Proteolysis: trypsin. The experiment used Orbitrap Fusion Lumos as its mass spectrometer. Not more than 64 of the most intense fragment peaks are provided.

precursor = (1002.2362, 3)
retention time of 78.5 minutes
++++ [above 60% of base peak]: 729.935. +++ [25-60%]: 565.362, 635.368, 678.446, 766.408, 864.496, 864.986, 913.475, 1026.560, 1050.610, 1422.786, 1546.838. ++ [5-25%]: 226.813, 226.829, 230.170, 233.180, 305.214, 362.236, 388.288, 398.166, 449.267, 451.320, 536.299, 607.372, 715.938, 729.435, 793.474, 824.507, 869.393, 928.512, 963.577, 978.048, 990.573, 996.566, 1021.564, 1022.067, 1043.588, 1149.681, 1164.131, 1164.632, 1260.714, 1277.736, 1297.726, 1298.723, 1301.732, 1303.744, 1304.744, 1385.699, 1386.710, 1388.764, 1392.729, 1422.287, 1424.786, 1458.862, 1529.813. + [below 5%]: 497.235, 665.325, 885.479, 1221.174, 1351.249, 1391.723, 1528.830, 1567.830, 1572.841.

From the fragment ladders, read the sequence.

Precursor: m/z 1002.2362; charge: 3+; neutral mass: 3003.687 Da.

Reading from the C-terminal end, the y series starts at water plus a proton (19.018):
y1 451.320: +432.302 = K(+304.21)
y2 565.362: +114.042 = N
y3 678.446: +113.084 = L/I
y4 793.474: +115.028 = D
y6 963.577: +170.103 = perhaps A + V, or G + L/I (order unknown)
y7 1050.610: +87.033 = S
y8 1149.681: +99.071 = V
y9 1277.736: +128.055 = Q
y? 1546.838: +269.102 = a gap that this step does not resolve
Delta (MH+ - last y): 1457.86 = a gap that this step does not resolve

b ladder from the N-terminus, baseline proton = 1.007:
b1 362.236: +361.229 = G with the terminal +304.21
b2 449.267: +87.031 = S
b3 536.299: +87.032 = S
b4 635.368: +99.069 = V
b5 766.408: +131.040 = M
b6 913.475: +147.067 = F
b7 1026.560: +113.085 = L/I
b8 1458.862: +432.302 = K(+304.21)

Sequence with mass gaps: [+304.2071]-GSSVMFLK[+304.2071]{269.102}QVS{170.103}DLNK[+304.2071]. Any L could be I.

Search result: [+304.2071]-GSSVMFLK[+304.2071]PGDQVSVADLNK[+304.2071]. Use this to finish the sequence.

The gap of 269.102 is PGD, calculated 269.101.
The gap of 170.103 is VA, calculated 170.106.
Whole peptide: calculated 3003.688 Da, measured 3003.687.

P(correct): 99%
Explained peaks: {"451.320": "y1", "565.362": "y2", "678.446": "y3", "793.474": "y4", "963.577": "y6", "1050.610": "y7", "1149.681": "y8", "1277.736": "y9", "1546.838": "y12", "362.236": "b1", "449.267": "b2", "536.299": "b3", "635.368": "b4", "766.408": "b5", "913.475": "b6", "1026.560": "b7", "1458.862": "b8", "729.935": "b8^2", "928.512": "b12^2", "978.048": "b13^2", "1021.564": "b14^2", "1164.131": "b17^2", "1260.714": "y9-NH3", "1528.830": "y12-H2O", "1529.813": "y12-NH3", "607.372": "a4", "885.479": "a6", "996.566": "prec-NH3^3", "398.166": "PGDQ internal", "497.235": "PGDQV internal", "305.214": "tag ion", "1022.067": "b14^2 iso1", "1164.632": "b17^2 iso1"}